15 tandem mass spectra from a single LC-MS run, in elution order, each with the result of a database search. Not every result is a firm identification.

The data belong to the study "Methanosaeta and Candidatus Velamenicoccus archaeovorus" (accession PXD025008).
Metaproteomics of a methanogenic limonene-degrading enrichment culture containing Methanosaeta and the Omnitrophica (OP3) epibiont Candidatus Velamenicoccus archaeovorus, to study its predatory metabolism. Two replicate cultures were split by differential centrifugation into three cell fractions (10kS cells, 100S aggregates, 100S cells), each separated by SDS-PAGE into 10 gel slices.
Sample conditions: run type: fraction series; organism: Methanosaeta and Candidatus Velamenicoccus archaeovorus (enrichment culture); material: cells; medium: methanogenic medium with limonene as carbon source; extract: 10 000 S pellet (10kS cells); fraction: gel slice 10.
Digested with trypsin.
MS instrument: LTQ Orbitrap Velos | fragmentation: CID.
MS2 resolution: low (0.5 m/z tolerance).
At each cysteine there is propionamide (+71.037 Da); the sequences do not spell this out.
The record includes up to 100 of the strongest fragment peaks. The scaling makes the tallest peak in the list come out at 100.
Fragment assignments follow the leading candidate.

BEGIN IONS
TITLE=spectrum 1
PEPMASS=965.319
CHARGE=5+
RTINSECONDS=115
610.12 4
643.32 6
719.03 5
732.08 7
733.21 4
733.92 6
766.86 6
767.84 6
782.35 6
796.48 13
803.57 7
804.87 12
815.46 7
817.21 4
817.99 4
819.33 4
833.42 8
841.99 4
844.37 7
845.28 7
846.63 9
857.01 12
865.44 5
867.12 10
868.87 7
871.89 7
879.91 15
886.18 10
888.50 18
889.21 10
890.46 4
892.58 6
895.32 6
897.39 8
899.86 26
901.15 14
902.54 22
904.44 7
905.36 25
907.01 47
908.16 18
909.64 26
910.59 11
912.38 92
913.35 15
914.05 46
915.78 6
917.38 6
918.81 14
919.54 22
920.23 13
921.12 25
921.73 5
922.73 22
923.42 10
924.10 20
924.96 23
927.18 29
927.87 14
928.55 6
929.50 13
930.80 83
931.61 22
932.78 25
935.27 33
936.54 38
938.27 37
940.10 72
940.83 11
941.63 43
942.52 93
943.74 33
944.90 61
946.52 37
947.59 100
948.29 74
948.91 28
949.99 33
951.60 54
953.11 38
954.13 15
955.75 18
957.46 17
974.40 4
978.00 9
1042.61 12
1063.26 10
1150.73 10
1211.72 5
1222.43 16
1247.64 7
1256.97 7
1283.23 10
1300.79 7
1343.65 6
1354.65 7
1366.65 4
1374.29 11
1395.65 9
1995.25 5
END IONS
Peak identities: nothing assigned
Match: no confident match

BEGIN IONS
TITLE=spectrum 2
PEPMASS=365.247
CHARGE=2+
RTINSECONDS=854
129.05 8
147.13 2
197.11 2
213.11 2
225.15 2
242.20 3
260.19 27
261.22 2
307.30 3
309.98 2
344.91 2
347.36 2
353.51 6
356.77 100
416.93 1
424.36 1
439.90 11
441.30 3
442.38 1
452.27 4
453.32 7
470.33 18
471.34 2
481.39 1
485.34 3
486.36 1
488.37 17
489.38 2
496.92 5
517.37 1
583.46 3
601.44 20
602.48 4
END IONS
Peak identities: nothing assigned
Match: none found

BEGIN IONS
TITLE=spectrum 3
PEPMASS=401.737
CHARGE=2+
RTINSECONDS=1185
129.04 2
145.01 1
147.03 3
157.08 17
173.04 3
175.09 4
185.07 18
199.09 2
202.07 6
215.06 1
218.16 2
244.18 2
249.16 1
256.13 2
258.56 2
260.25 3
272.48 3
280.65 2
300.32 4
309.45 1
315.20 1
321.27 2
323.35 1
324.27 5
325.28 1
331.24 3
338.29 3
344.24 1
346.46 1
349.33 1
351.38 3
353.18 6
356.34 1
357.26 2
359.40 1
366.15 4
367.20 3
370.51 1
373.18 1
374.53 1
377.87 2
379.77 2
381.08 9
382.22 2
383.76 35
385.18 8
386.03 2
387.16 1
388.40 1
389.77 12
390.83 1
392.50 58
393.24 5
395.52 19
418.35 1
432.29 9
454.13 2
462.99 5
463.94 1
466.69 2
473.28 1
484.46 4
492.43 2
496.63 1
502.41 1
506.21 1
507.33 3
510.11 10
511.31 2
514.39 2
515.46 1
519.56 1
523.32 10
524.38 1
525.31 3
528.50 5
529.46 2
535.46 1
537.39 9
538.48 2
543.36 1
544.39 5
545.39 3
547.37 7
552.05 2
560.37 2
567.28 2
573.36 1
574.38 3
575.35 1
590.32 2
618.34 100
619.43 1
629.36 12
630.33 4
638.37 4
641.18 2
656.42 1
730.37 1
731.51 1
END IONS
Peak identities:
* 129.04 = y1-H2O
* 147.03 = y1
* 157.08 = a2
* 185.07 = b2
* 256.13 = b3
* 331.24 = y3
* 385.18 = b4
* 386.03 = b4 isotope
* 392.50 = precursor-H2O++
* 454.13 = b5-H2O
* 547.37 = y5
* 567.28 = b6-H2O
* 618.34 = y6
* 619.43 = y6 isotope
* 638.37 = b7-H2O
Match: AIAESLAK
How sure: 0.95

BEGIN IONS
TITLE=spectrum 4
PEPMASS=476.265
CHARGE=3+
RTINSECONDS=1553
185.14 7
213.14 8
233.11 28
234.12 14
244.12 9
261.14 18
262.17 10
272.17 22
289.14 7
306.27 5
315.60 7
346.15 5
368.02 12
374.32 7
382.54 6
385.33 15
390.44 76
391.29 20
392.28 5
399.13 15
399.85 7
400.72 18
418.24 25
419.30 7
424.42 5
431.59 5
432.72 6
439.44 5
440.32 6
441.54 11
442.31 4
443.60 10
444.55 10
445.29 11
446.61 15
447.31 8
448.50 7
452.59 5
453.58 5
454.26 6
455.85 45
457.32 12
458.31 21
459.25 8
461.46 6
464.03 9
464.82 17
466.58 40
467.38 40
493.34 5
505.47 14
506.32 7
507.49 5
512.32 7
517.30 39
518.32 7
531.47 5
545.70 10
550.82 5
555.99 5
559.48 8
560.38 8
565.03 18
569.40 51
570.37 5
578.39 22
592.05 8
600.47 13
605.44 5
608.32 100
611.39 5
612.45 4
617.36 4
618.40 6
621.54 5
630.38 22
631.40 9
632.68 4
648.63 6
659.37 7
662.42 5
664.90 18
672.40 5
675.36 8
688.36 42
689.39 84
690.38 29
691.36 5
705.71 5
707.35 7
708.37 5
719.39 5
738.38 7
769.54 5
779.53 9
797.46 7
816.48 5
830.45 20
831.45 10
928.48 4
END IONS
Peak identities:
* 272.17 = y2-NH3
* 289.14 = y2
* 399.13 = b7++
* 418.24 = y3
* 419.30 = y3 isotope
* 455.85 = b8++
* 505.47 = b9++
* 517.30 = y4
* 518.32 = y4 isotope
* 611.39 = b5
* 630.38 = y5
* 631.40 = y5 isotope
* 797.46 = b7
* 816.48 = y7
Match: MKHTISVLVENR
How sure: 0.80
Could also be: anything else (0.20)

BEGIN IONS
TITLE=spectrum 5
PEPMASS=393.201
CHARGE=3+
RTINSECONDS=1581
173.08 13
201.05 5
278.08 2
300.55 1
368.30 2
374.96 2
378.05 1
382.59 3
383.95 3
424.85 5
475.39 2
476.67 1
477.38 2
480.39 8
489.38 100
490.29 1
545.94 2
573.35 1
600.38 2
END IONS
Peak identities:
* 173.08 = a2
* 201.05 = b2
* 368.30 = y6++
* 424.85 = y7++
* 480.39 = y8-H2O++
* 489.38 = y8++
Match: SIELGDREMK
How sure: 0.95

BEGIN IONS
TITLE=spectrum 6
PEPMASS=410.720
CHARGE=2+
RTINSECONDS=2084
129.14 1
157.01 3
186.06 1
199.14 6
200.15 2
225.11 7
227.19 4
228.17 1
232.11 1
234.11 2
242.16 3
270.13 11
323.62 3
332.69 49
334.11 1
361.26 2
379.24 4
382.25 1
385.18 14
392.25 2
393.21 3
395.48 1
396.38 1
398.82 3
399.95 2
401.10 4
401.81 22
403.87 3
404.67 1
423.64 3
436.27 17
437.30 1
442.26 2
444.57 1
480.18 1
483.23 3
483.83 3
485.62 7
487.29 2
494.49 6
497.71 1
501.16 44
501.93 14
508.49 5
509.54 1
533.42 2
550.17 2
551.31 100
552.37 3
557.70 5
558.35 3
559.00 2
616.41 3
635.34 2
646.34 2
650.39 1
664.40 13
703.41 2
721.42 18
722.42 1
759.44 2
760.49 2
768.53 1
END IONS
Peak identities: nothing assigned
Match: unassigned

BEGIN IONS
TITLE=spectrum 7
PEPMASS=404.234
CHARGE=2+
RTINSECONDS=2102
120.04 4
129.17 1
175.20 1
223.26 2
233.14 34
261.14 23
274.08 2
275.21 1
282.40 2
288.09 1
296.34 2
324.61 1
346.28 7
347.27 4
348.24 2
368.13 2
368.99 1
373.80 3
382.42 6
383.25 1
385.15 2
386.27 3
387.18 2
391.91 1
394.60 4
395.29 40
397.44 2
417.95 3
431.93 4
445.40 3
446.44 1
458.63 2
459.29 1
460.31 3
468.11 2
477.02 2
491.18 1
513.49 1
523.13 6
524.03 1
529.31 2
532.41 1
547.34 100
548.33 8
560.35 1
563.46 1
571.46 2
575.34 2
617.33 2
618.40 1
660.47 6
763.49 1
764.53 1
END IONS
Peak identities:
* 233.14 = a2
* 261.14 = b2
* 348.24 = b3
* 395.29 = precursor-H2O++
* 460.31 = y4
* 547.34 = y5
* 548.33 = b5
* 660.47 = y6
Match: FLSEALK
How sure: 0.85
Could also be: anything else (0.15)

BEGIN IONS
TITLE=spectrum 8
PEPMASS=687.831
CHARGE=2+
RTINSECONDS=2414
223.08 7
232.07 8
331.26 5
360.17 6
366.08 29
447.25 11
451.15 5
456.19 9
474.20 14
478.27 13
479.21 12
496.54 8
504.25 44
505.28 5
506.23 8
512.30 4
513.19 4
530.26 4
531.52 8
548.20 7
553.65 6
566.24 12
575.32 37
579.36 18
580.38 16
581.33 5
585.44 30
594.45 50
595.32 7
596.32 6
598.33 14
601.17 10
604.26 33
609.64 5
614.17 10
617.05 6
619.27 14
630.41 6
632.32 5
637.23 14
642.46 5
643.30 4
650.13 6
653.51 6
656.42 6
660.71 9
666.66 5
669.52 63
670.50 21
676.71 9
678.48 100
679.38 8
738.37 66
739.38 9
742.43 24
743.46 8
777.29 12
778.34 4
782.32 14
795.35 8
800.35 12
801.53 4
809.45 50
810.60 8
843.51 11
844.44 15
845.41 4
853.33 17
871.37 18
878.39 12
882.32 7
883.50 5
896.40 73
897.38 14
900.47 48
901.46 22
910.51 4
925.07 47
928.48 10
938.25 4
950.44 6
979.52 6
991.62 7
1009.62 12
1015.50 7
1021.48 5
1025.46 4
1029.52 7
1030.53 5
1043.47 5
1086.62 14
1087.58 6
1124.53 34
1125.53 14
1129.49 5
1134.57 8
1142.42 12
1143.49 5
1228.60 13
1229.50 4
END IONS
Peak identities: nothing assigned
Match: unassigned

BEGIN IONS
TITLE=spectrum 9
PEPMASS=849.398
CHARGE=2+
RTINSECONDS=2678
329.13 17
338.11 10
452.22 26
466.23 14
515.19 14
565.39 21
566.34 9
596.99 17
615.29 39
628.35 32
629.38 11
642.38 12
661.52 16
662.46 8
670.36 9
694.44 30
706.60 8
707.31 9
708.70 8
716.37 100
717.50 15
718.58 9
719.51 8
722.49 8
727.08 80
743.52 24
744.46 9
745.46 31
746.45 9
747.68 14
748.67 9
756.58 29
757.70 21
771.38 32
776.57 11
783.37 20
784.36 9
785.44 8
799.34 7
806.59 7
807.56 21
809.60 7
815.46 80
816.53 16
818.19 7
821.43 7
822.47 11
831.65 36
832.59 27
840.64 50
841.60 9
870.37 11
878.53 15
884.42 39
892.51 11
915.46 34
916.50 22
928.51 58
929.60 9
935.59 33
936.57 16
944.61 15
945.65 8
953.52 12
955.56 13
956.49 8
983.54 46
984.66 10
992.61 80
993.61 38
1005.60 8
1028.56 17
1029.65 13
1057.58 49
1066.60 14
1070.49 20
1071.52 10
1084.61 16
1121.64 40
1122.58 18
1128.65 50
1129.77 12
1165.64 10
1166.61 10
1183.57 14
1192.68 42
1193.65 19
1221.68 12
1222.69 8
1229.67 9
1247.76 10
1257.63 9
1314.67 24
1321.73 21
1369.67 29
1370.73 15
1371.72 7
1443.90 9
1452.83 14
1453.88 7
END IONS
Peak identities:
* 329.13 = y3
* 515.19 = y4 or b6-H2O
* 628.35 = y5
* 629.38 = y5 isotope
* 642.38 = a7
* 670.36 = b7
* 743.52 = y6
* 744.46 = y6 isotope
* 756.58 = y14++
* 783.37 = b8
* 784.36 = b8 isotope
* 822.47 = b9-H2O
* 840.64 = precursor-H2O++
* 915.46 = y8
* 916.50 = y8 isotope
* 955.56 = b10
* 956.49 = b10 isotope
* 1028.56 = y9
* 1029.65 = y9 isotope
* 1070.49 = b11
* 1071.52 = b11 isotope
* 1165.64 = y10
* 1183.57 = b12
* 1369.67 = b13
* 1370.73 = b13 isotope
Match: GETSGTHLGDDIWPGR
How sure: 0.90

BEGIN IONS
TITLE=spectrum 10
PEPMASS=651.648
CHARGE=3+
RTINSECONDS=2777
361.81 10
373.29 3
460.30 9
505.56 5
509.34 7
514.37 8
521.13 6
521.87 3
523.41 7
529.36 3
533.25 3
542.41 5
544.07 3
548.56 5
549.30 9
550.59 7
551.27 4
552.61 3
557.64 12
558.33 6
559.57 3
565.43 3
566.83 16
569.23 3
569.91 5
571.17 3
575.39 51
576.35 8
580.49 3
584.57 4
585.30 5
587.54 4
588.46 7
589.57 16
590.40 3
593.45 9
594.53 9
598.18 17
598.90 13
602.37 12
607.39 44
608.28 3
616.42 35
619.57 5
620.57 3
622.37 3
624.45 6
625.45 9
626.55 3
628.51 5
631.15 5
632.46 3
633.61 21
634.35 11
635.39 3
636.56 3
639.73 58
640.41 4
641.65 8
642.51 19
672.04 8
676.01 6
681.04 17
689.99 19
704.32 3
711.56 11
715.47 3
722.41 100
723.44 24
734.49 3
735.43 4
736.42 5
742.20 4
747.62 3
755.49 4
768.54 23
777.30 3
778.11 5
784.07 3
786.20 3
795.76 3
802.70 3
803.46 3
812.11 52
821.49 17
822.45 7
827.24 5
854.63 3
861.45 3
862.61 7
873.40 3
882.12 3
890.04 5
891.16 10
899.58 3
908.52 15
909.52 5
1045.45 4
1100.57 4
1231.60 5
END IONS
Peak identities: nothing assigned
Match: none found

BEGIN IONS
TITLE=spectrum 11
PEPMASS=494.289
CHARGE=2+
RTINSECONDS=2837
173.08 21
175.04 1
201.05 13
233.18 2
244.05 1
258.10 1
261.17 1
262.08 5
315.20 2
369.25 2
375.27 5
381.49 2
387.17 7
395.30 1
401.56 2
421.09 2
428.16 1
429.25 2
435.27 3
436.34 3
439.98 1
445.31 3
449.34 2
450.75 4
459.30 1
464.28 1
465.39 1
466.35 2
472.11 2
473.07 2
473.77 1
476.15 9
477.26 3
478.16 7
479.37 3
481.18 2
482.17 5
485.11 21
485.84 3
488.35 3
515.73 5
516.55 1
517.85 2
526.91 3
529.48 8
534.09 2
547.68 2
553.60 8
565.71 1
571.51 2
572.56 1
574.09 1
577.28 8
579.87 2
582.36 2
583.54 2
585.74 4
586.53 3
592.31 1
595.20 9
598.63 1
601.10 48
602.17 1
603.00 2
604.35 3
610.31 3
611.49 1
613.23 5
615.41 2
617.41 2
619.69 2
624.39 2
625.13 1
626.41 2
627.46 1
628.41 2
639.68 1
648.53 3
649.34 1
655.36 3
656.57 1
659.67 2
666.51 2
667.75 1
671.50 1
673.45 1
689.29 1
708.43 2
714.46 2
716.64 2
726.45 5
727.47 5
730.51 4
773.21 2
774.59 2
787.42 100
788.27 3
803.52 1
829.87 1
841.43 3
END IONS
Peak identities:
* 173.08 = a2
* 201.05 = b2
* 262.08 = y2
* 375.27 = y3
* 387.17 = b4
* 450.75 = y8++
* 482.17 = b5-H2O
* 485.11 = precursor-H2O++
* 488.35 = y4
* 595.20 = b6-H2O
* 613.23 = b6
* 708.43 = b7-H2O
* 726.45 = b7
* 787.42 = y7
* 788.27 = y7 isotope
* 841.43 = b8
Match: SLGEILIDK
How sure: 0.99

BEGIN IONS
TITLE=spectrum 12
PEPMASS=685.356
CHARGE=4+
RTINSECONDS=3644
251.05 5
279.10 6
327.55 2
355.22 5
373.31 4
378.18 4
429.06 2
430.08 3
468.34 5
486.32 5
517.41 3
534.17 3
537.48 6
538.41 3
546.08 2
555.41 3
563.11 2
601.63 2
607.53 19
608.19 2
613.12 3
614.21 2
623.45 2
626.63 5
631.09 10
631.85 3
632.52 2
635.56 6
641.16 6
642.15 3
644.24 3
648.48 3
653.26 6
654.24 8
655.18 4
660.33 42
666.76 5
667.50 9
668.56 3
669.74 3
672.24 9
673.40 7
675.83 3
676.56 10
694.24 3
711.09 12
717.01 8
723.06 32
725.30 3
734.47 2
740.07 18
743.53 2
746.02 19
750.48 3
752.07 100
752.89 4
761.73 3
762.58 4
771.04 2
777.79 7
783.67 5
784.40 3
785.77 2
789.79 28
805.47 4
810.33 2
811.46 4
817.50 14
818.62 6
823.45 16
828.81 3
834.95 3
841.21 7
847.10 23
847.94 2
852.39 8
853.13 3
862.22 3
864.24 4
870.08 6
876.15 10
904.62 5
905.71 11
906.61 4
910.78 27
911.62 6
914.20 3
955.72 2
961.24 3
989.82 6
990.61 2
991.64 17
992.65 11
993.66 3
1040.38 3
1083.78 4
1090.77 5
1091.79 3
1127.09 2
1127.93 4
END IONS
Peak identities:
* 373.31 = b4
* 486.32 = b5
* 517.41 = y5
* 607.53 = y17+++
* 660.33 = b7
* 723.06 = y21+++
* 752.07 = y22+++
* 789.79 = y23+++
* 823.45 = y24+++
* 847.10 = y25+++
* 876.15 = y26+++
* 910.78 = y17++
Match: ISATLSSTGTPSLFLHSAEAIHGDLGR
How sure: 0.95

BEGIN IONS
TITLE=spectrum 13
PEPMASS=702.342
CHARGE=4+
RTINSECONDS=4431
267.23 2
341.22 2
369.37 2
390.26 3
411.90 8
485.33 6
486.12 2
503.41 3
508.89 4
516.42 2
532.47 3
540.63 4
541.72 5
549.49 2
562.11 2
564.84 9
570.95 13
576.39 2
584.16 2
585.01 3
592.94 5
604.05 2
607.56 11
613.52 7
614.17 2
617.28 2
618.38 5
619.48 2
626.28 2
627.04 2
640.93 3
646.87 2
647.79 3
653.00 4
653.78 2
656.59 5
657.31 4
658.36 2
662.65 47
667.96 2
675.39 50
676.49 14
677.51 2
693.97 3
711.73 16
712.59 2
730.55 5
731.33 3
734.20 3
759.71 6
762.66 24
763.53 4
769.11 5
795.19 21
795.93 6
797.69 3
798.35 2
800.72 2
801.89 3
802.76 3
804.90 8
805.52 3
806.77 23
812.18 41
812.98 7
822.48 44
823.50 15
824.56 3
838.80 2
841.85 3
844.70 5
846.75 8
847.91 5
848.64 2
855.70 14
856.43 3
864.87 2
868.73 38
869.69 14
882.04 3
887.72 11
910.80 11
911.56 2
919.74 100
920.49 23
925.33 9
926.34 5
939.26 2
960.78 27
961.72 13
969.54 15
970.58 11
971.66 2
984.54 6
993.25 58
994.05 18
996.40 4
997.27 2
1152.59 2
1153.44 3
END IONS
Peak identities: nothing assigned
Match: none found

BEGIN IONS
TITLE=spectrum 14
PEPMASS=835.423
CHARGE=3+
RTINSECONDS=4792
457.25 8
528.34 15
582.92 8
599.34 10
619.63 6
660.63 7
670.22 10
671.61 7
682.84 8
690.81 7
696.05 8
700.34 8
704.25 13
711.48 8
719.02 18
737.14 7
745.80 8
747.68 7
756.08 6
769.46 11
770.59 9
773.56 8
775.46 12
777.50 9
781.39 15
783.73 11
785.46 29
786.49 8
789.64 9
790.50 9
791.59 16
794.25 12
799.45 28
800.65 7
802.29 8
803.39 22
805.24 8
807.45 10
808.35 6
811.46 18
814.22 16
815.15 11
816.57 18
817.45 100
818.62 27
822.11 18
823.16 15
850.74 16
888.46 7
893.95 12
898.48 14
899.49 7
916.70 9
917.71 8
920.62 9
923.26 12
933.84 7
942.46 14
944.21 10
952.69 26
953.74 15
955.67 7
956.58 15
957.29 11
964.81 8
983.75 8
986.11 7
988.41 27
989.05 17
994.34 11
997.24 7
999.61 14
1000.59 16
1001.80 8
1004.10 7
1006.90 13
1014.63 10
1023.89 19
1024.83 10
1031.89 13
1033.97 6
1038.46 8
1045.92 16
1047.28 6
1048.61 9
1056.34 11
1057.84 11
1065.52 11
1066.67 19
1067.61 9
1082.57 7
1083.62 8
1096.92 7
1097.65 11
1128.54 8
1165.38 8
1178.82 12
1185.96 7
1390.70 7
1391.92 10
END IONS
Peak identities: nothing assigned
Match: no confident match

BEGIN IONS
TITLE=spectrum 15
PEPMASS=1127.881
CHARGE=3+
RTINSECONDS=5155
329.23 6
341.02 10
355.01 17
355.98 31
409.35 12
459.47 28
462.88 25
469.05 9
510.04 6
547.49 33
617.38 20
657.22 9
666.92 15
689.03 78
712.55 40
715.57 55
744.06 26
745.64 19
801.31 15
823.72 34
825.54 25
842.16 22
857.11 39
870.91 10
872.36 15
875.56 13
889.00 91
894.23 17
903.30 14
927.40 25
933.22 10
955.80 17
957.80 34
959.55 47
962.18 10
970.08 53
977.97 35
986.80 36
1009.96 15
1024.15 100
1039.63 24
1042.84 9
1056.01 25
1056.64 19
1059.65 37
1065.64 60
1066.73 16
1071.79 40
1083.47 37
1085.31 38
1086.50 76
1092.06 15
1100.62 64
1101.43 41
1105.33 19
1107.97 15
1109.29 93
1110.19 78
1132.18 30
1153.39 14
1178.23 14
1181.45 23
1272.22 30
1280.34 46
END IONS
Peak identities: nothing assigned
Match: unidentified